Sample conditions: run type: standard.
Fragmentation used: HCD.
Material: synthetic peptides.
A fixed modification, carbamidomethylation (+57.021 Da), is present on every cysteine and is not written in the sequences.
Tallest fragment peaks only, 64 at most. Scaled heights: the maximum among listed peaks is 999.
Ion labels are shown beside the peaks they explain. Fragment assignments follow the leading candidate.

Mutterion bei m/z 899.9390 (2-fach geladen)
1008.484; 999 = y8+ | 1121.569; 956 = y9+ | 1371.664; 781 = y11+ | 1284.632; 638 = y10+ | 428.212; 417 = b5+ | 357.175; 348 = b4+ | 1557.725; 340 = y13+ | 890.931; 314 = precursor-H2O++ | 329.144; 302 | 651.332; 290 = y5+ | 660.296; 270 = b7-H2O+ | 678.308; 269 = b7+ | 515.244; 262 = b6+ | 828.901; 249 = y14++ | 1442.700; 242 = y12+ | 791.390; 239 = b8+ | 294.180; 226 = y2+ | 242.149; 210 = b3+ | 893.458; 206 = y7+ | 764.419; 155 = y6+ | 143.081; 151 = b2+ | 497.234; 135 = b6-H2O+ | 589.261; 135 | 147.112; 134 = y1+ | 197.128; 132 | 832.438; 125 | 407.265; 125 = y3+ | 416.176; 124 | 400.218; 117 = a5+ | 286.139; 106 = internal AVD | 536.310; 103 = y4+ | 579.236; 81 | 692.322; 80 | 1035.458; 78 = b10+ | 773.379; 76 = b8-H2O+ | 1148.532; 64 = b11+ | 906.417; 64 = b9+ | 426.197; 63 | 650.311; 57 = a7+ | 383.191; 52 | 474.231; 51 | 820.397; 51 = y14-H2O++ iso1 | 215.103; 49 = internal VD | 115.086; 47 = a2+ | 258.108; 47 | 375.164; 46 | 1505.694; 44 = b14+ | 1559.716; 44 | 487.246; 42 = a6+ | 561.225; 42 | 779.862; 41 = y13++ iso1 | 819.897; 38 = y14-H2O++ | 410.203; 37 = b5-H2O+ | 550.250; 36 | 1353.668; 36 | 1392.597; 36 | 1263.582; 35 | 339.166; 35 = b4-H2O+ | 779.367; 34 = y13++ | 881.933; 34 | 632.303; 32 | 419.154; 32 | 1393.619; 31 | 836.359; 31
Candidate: AAVDASYIDEIDELFK
Posterior probability: 0.99
Close rivals: nothing close
Modified residues: none
Chemical formula: C81H123N17O29
Calculated monoisotopic mass: 1797.8673 Da
Precursor mass error: -2.1 ppm
Cleavages seen: 14 of 15
Neutral mass: 1797.863 Da
Order not fixed by the main ion series: none